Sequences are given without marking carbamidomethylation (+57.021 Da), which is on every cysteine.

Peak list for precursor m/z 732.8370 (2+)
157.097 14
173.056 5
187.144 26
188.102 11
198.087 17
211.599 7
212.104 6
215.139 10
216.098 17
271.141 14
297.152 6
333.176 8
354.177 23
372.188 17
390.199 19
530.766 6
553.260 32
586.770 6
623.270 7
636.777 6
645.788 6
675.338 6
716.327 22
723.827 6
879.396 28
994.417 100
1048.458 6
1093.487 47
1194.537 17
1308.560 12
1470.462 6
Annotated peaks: 157.097 (b2); 188.102 (int(NT-CO)); 198.087 (int(NT-H2O)); 216.098 (int(NT)); 271.141 (b3); 333.176 (y3); 354.177 (b4-H2O); 372.188 (b4); 390.199 (y4); 553.260 (y5); 645.788 (y11-H2O^2+); 716.327 (y6); 723.827 (parent-H2O^2+); 879.396 (y7); 994.417 (y8); 1093.487 (y9); 1194.537 (y10); 1308.560 (y11)
Call: GVNTVDYYYGGEK (confidence 0.99)
Calculated monoisotopic mass: 1463.6569 Da
Explained intensity: 80%
Cleavages seen: 9 of 12
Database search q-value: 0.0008
From protein: Coatomer subunit beta' (RvY_08975-1, A0A1D1V7Q2)
Location: 187-199
Measured neutral mass: 1463.659 Da
Order not shown by the fragments: G1-V2, G11-K13

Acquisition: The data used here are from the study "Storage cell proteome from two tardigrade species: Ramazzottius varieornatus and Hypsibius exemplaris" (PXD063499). Organisms in this study: Ramazzottius varieornatus and Hypsibius exemplaris. Sample conditions: material: storage cells; treatment: starved 48 h. The digesting enzyme was trypsin. The instrument was Orbitrap Exploris 480, and the fragmentation method was HCD.